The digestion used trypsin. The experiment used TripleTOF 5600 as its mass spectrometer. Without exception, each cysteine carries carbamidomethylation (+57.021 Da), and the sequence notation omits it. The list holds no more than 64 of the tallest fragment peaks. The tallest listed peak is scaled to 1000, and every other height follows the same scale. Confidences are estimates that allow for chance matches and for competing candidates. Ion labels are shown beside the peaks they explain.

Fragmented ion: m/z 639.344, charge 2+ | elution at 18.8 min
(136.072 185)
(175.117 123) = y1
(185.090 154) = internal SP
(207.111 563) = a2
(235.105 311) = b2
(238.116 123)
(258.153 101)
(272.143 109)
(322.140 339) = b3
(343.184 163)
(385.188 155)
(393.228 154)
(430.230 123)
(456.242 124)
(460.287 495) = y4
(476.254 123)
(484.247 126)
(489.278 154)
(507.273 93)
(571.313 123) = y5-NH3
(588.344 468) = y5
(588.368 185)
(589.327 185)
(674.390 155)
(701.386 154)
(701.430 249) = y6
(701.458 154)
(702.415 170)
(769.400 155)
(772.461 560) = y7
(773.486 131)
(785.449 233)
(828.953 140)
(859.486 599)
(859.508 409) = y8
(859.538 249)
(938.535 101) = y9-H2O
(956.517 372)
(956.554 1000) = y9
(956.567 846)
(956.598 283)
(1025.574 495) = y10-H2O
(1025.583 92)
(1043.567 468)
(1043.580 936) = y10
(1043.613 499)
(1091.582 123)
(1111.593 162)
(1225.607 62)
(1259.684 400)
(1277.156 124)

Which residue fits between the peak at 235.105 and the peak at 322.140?
The distance between the peaks is 87.035, which fits the residue mass of serine (S), 87.032.

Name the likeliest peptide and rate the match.
AYSPSALQTLAR
Assignment confidence: confident

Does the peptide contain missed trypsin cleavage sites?
Zero.